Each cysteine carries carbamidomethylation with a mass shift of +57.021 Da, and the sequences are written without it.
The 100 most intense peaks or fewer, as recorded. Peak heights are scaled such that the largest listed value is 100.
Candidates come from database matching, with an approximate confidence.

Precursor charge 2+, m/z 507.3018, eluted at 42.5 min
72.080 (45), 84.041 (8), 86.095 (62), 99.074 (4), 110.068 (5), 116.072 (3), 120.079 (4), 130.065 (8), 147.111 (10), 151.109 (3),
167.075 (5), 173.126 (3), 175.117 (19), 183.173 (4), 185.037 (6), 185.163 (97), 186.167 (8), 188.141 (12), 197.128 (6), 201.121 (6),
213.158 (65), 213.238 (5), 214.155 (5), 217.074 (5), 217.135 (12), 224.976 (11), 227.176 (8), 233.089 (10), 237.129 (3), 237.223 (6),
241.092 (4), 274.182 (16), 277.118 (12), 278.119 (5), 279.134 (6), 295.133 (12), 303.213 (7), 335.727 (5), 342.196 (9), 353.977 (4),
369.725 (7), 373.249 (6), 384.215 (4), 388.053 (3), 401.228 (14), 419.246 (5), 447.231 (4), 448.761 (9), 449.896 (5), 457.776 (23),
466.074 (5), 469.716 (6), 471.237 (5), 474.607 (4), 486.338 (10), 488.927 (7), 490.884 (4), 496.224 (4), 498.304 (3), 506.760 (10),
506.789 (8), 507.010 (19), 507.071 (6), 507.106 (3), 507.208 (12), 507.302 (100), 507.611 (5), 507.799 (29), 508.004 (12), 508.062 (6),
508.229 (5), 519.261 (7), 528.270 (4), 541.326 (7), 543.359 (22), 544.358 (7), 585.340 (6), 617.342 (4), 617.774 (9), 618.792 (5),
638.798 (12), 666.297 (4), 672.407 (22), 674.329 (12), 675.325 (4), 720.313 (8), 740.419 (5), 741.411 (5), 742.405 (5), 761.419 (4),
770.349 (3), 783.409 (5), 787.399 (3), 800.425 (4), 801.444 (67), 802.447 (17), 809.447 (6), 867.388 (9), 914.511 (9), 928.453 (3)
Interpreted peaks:
y1+ 175.117
y2+ 274.182
y3+ 373.249
y4+ 486.338
y5+ 543.359
y6+ 672.407
y7+ 801.444
y7++ 401.228
y8+ 914.511
y8++ 457.776
b2+ 213.158
b3+ 342.196
b4+ 471.237
b5+ 528.270
b7+ 740.419
y8-H2O++ 448.761
a2+ 185.163
p-H2O++ 498.304
p++ 507.302
Imm-V 72.080
Imm-L/I 86.095
a2+ isotope 186.167
p++ isotope 507.799
y5+ isotope 544.358
y7+ isotope 802.447
Candidate: VLEEGIVVR
Confidence in the match: 99%
Modifications: none
Elemental formula: C45H80N12O14
Calculated mass: 1012.5917 Da
Precursor error: -2.6 ppm
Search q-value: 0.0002
Measured neutral mass: 1012.589 Da
Order not shown by the fragments: none

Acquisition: The sample was taken from Morus alba. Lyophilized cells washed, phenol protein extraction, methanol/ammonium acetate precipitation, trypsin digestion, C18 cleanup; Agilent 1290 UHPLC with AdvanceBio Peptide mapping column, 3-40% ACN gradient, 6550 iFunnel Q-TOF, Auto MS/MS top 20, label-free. Sample details: material: suspension culture cells; extract: total protein, phenol extraction, tryptic digest; time: 24 h. Enzymatic digestion was performed using trypsin. Instrument and fragmentation method: 6550 iFunnel Q-TOF LC/MS, CID.